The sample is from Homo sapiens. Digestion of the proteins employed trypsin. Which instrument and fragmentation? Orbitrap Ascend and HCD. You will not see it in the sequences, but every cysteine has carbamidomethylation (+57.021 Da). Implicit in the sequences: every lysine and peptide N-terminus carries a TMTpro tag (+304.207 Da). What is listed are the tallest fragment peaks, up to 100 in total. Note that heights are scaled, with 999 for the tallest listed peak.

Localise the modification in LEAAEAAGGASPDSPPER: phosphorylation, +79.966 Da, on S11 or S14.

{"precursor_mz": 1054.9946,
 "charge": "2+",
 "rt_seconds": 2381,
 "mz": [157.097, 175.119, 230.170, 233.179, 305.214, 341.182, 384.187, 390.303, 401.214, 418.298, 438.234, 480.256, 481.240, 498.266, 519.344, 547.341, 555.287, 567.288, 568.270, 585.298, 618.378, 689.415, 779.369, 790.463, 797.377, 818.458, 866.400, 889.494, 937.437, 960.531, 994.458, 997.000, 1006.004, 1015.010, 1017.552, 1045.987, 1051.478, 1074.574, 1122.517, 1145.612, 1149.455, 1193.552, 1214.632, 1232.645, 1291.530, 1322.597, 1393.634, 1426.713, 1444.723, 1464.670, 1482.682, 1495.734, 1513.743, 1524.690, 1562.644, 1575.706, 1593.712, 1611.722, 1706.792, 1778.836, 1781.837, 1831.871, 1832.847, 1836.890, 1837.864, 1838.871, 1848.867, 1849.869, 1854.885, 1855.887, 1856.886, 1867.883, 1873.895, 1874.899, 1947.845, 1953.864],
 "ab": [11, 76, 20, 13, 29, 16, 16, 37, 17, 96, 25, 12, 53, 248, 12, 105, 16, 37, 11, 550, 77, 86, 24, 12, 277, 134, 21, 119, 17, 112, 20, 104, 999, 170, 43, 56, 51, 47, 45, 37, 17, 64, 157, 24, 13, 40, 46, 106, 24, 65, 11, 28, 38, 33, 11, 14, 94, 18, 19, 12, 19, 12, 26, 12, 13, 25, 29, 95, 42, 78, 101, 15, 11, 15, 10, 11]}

Ion(s) y(5) at 585.298, y(7) at 797.377 and b(13) at 1524.690: match for S11, no match for S14. Site: S11. Peptide: LEAAEAAGGAS[Phospho]PDSPPER.

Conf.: secure
Annotation: {"y(1)": 175.119, "cleaved tag": 305.214, "y(3)-NH3": 384.187, "a(1)": 390.303, "y(3)": 401.214, "b(1)": 418.298, "y(4)-H2O": 480.256, "y(4)-NH3": 481.240, "y(4)": 498.266, "a(2)": 519.344, "b(2)": 547.341, "y(5)-H2O": 567.288, "y(5)-NH3": 568.270, "y(5)": 585.298, "b(3)": 618.378, "b(4)": 689.415, "y(7)-H2O": 779.369, "a(5)": 790.463, "y(7)": 797.377, "b(5)": 818.458, "y(8)-H3PO4": 866.400, "b(6)": 889.494, "y(9)-H3PO4": 937.437, "b(7)": 960.531, "y(10)-H3PO4": 994.458, "prec-H3PO4++": 1006.004, "b(8)": 1017.552, "prec-H2O++": 1045.987, "y(11)-H3PO4": 1051.478, "b(9)": 1074.574, "y(12)-H3PO4": 1122.517, "b(10)": 1145.612, "y(11)": 1149.455, "y(13)-H3PO4": 1193.552, "b(11)-H3PO4": 1214.632, "y(13)": 1291.530, "y(14)-H3PO4": 1322.597, "y(15)-H3PO4": 1393.634, "b(13)-H3PO4": 1426.713, "y(16)-H3PO4": 1464.670, "b(14)-H3PO4": 1513.743, "b(13)": 1524.690, "y(16)": 1562.644, "b(14)-H2O": 1593.712, "b(14)": 1611.722, "b(17)-H3PO4": 1836.890}